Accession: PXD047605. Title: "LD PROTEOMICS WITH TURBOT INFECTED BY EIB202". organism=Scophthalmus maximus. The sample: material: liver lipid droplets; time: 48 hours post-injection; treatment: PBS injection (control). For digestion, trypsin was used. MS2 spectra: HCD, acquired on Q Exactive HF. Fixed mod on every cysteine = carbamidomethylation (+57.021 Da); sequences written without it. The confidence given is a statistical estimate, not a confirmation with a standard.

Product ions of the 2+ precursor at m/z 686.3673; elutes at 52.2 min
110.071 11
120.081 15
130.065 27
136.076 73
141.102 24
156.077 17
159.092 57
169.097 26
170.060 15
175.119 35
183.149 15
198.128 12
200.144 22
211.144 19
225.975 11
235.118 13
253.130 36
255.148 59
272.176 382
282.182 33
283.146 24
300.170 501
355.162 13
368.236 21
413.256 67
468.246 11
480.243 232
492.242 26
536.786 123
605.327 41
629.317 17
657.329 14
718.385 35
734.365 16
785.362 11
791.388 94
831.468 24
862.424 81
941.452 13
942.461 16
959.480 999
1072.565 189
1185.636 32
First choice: WLLPAGEISTER, probability 0.99
Mods: none; Molecular formula: C62H98N16O19; Explained intensity: 87%; Backbone bonds with an ion: 9 of 11; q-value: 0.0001; Observed mass: 1370.720 Da
Peaks accounted for:
y1 +R 175.12
y4 +STE 492.24
y5 +I 605.33
y6 +E 734.37
y7 +G 791.39
y8 +A 862.42
y9 +P 959.48
y9^2 480.24
y10 +L 1072.57
y10^2 536.79
y11 +L 1185.64
b2 +WL 300.17
b3 +L 413.26
y9-NH3 942.46
a2 272.18
int PA-CO 141.10
int PA 169.10
int LP-CO 183.15
int LP 211.14
int LPA 282.18
int PAGE 355.16
int PAGEI 468.25
imm. W 159.09